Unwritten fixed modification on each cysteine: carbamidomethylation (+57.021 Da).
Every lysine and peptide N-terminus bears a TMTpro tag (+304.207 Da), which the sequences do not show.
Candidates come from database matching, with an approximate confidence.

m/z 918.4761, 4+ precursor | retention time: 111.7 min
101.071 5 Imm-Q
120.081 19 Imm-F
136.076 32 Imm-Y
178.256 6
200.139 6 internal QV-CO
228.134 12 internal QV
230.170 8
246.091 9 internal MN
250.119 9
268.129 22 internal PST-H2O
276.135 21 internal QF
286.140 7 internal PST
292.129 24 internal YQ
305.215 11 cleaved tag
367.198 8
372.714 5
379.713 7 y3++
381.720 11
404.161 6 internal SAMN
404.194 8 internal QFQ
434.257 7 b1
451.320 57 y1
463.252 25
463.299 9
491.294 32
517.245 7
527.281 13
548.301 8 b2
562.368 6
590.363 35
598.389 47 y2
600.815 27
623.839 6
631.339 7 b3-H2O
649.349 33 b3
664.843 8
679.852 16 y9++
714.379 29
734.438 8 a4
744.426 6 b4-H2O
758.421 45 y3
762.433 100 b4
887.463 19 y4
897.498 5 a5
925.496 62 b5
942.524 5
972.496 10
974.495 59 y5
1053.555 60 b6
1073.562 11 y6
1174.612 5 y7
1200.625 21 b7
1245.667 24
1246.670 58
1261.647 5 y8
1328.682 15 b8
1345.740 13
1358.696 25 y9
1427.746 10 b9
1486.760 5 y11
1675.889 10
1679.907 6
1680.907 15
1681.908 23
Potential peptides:
  ENTLYQFQVSAMNIAGLGAPSTVSECFK	99%
Elemental formula: C150[13C]14H258N36[15N]4O50S2; Bonds covered: 19 of 27; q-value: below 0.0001; Protein: Myomesin-1 (Myom1, Q62234); Protein's organism: Mus musculus; Stretches of unproven order: S10-L17, G18-A19

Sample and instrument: Sample: Mus musculus. Sample details: material: heart. Enzymatic digestion was performed using trypsin. Acquisition details: instrument Orbitrap Fusion Lumos, fragmentation HCD.